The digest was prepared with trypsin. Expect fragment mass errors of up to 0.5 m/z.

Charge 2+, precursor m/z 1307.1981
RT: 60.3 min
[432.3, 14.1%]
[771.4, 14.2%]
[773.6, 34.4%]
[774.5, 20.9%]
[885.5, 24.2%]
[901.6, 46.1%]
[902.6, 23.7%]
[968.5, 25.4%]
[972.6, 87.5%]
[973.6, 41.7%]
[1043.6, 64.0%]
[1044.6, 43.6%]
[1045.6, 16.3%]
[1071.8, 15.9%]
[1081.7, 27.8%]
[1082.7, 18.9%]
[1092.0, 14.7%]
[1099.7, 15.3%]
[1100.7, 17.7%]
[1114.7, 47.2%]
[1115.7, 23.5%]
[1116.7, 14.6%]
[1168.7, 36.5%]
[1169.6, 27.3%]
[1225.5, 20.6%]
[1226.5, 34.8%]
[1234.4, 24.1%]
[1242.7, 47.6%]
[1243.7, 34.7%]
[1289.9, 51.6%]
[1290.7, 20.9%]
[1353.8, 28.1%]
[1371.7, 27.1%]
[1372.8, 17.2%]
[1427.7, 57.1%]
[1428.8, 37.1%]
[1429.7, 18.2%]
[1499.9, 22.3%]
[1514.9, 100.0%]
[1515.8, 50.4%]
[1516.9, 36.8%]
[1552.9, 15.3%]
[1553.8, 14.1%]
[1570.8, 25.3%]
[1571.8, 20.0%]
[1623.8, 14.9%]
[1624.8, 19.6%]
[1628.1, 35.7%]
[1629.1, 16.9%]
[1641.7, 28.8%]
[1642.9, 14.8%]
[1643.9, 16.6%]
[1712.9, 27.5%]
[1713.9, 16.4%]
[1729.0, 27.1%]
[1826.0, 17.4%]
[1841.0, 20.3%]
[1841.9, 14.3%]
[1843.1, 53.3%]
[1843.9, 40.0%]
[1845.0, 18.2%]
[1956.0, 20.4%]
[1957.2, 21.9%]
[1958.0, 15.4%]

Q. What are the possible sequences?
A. IAATDSVINTLSGQQAAAQNQVTAIK
Estimated probability: 0.99

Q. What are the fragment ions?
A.
432.3,y4
771.4,b8
773.6,y7
774.5,y7 iso1
885.5,b9
901.6,y8
902.6,y8 iso1
968.5,b10-H2O
972.6,y9
973.6,y9 iso1
1043.6,y10
1044.6,y10 iso1
1071.8,y21++ or a11
1081.7,b11-H2O
1099.7,b11
1114.7,y11
1115.7,y11 iso1
1168.7,b12-H2O
1242.7,y12
1353.8,b14-H2O or y13-NH3
1371.7,b14
1372.8,b14 iso1
1427.7,y14
1428.8,y14 iso1
1499.9,b15
1514.9,y15
1515.8,y15 iso1
1552.9,b16-H2O
1570.8,b16
1571.8,b16 iso1
1623.8,b17-H2O
1624.8,b17-NH3
1628.1,y16
1629.1,y16 iso1
1712.9,b18
1713.9,b18 iso1
1729.0,y17
1826.0,y18-NH3
1841.0,b19
1841.9,b19 iso1
1843.1,y18
1843.9,y18 iso1
1956.0,y19
1957.2,y19 iso1

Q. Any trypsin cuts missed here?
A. No site was missed.